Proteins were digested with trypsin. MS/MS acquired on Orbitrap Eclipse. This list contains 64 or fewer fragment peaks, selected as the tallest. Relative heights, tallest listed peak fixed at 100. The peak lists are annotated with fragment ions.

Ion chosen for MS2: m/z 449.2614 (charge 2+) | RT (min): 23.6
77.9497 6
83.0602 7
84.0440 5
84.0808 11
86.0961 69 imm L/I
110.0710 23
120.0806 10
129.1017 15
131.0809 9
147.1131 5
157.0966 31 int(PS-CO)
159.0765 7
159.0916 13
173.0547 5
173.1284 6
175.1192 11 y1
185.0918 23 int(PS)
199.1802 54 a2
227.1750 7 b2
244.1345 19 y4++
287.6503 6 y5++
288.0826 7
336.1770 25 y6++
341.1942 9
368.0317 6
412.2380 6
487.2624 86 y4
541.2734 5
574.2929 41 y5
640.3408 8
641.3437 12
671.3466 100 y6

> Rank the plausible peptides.
LIPSPTNR
Match confidence: 99%
Alternative assignments: none found